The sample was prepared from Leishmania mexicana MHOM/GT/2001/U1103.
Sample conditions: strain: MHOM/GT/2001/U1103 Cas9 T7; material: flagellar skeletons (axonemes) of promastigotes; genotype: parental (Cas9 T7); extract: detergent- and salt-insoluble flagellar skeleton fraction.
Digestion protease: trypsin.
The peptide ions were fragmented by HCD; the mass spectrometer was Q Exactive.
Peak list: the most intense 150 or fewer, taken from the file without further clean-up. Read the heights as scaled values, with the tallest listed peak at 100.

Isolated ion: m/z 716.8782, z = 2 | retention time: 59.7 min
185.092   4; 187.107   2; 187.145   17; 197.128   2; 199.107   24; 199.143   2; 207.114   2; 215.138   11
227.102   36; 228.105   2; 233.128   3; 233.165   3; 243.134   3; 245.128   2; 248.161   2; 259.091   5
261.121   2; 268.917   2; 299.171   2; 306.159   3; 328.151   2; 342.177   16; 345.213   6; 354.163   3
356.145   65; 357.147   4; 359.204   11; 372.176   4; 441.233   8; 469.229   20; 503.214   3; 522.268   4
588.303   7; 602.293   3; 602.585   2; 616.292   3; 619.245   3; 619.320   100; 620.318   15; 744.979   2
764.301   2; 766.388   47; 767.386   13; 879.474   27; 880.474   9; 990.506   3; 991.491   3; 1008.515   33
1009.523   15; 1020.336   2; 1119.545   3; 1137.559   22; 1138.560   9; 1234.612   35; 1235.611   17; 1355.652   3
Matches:
#1 VVPEELFPYPSR | near certain
Chemical formula: C68H101N15O19 | Precursor error: +1.4 ppm | Cleavages seen: 8 of 11 | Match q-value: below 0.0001 | Protein's organism: Leishmania mexicana | Order not shown by the fragments: P10-R12
Fragment annotation: 185.092 = int PS; 197.128 = int VP; 199.107 = int PE-CO; 199.143 = b2+; 215.138 = int EL-CO; 227.102 = int PE; 228.105 = int PE iso1; 233.128 = int PY-CO; 243.134 = int EL; 245.128 = int FP; 259.091 = int EE; 261.121 = int PY; 342.177 = y3-NH3+; 354.163 = int EEL-H2O; 356.145 = int PEE; 357.147 = int PEE iso1; 359.204 = y3+; 372.176 = int EEL; 469.229 = int PEEL; 522.268 = y4+; 602.293 = y5-NH3+; 619.320 = y5+; 620.318 = y5+ iso1; 766.388 = y6+; 767.386 = y6+ iso1; 879.474 = y7+; 880.474 = y7+ iso1; 990.506 = y8-H2O+; 991.491 = y8-NH3+; 1008.515 = y8+; 1009.523 = y8+ iso1; 1119.545 = y9-H2O+; 1137.559 = y9+; 1138.560 = y9+ iso1; 1234.612 = y10+; 1235.611 = y10+ iso1